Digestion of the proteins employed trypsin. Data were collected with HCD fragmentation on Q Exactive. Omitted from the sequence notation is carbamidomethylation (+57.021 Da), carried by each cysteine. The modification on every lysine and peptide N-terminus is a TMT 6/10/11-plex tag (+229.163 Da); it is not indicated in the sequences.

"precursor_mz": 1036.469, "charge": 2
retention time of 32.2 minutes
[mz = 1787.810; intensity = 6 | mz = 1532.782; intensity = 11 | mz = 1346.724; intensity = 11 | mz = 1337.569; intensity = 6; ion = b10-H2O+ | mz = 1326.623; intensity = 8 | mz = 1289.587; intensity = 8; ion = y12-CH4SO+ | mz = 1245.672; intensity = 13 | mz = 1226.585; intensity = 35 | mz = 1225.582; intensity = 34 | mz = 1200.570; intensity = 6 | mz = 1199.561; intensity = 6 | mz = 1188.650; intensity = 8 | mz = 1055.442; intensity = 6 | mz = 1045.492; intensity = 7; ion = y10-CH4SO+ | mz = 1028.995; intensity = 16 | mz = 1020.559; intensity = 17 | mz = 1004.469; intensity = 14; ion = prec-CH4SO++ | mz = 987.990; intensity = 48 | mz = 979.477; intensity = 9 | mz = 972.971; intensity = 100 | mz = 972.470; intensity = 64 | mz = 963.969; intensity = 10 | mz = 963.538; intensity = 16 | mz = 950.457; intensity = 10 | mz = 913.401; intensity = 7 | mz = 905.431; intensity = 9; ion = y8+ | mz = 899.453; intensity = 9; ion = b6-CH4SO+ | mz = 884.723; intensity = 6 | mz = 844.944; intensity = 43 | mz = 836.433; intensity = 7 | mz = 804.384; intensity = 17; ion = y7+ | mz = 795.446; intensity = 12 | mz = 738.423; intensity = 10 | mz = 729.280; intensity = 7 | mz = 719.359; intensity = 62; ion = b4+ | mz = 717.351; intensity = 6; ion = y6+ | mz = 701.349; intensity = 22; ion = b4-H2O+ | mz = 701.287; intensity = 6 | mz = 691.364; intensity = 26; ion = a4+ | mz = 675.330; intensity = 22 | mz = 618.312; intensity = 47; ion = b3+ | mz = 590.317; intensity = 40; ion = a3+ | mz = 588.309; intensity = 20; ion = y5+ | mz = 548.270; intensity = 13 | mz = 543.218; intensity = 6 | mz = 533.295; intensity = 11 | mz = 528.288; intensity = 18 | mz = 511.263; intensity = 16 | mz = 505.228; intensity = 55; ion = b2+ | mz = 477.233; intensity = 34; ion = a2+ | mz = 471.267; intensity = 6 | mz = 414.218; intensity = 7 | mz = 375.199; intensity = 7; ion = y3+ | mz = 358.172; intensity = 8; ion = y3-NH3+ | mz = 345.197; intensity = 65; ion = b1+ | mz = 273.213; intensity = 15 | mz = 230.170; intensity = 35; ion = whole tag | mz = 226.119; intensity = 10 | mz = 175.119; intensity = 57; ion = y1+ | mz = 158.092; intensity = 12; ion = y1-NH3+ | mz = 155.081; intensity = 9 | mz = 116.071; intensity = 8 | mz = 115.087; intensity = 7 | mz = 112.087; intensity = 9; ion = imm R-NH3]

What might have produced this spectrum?
- DCLTPM(ox)GM(ox)TSENVAER [99%]

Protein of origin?
3-ketoacyl-CoA thiolase A, peroxisomal (Acaa1a, Q921H8), residues 176 to 191.

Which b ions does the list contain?
b1, b2, b3 and b4.

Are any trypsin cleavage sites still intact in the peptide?
Zero missed sites.

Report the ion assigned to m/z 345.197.
The annotation at m/z 345.197 is b1+, which stands for the first residue (D), charge 1+.